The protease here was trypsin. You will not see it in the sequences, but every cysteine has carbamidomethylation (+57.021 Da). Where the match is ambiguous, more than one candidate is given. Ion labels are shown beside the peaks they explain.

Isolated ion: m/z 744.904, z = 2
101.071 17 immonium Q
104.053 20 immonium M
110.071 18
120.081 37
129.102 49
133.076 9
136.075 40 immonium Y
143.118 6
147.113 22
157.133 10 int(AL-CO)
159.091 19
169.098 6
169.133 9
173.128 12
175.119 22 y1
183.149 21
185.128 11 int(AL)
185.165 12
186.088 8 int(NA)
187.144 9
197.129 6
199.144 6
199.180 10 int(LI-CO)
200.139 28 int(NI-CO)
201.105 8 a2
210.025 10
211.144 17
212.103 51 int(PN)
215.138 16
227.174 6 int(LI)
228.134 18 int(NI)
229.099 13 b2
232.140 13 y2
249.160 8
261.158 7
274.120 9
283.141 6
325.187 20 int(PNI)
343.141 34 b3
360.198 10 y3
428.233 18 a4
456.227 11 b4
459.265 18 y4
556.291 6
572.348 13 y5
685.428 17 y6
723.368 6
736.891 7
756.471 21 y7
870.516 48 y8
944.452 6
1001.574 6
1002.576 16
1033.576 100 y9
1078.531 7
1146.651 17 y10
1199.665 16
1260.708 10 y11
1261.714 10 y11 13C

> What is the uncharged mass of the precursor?
1487.793 Da; that is (m/z − 1.00728) times 2.

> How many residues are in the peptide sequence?
13 residues.

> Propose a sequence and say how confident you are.
MPNIYNALIVQGR
Posterior probability: 99%
Other possibilities: -

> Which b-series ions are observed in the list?
b2, b3 and b4.